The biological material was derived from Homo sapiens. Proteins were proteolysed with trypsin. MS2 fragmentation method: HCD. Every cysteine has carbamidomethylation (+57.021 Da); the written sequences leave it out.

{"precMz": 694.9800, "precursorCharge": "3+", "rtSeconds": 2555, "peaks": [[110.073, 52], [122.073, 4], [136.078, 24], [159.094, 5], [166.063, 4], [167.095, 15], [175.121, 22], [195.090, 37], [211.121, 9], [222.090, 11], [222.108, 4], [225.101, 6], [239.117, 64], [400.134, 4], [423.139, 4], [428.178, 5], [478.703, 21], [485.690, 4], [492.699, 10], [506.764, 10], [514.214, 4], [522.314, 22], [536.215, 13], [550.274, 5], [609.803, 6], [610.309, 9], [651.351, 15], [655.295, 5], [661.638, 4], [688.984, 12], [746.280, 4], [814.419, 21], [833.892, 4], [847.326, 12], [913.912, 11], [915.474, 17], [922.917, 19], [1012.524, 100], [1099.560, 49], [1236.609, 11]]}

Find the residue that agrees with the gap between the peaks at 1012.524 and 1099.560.
Observed 87.036, residue mass 87.032, matched to serine (S).

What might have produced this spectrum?
THCFN(deam)WHSPTYEYALR
ID confidence: 0.99

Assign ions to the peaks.
110.073 is imm(H) | 136.078 is imm(Y) | 159.094 is imm(W) | 175.121 is y1 | 211.121 is a2 | 225.101 is internal HS | 239.117 is b2 | 423.139 is internal CFN(deam) | 492.699 is b7(2+) | 506.764 is y8(2+) | 522.314 is y4 | 536.215 is b8(2+) | 550.274 is y9(2+) | 609.803 is y10-18(2+) | 651.351 is y5 | 688.984 is prec-18(3+) | 814.419 is y6 | 833.892 is y13-18(2+) | 847.326 is b6 | 913.912 is y14-18(2+) | 915.474 is y7 | 922.917 is y14(2+) | 1012.524 is y8 | 1099.560 is y9 | 1236.609 is y10

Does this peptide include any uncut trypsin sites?
There are none.